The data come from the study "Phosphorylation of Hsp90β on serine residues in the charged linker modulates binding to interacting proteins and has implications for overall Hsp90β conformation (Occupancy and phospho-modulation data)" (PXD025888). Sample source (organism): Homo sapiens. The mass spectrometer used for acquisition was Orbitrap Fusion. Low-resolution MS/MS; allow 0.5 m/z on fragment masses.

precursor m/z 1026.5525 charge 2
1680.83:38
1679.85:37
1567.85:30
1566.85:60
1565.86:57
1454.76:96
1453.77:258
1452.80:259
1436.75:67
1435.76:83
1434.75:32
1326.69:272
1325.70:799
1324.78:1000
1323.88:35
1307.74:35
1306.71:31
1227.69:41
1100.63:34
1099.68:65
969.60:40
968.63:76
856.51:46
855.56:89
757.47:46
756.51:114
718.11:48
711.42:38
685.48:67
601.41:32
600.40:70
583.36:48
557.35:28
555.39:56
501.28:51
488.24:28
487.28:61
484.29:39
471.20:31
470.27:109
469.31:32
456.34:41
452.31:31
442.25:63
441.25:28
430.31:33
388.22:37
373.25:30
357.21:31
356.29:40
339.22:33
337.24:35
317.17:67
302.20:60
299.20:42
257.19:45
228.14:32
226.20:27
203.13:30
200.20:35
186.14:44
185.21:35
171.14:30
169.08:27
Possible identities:
  VAMANIQPQMLVAGATSIAR(+10.01) | 0.99
Molecular formula: C81[13C]6H152N22[15N]4O26S2
Theoretical neutral mass: 2051.0895 Da
Precursor mass error: +0.5 ppm
Explained intensity: 74%
Backbone bonds with an ion: 15 of 19
Stretches of unproven order: V1-A2, G14-A15, S17-A19
Peak annotations: 185.21: y1 +R(+10.01), 456.34: y4 +SIA, 557.35: y5 +T, 685.48: y7 +GA, 756.51: y8 +A, 855.56: y9 +V, 968.63: y10 +L, 1099.68: y11 +M, 1227.69: y12 +Q, 1324.78: y13 +P, 1452.80: y14 +Q, 1565.86: y15 +I, 171.14: b2 +VA, 302.20: b3 +M, 373.25: b4 +A, 487.28: b5 +N, 600.40: b6 +I, 1306.71: y13-H2O, 1307.74: y13-NH3, 1434.75: y14-H2O, 1435.76: y14-NH3, 469.31: b5-H2O, 470.27: b5-NH3, 583.36: b6-NH3, 711.42: b7-NH3, 471.20: b5-NH3 M+1, 601.41: b6 M+1, 757.47: y8 M+1, 856.51: y9 M+1, 969.60: y10 M+1, 1100.63: y11 M+1, 1325.70: y13 M+1, 1436.75: y14-NH3 M+1, 1453.77: y14 M+1, 1566.85: y15 M+1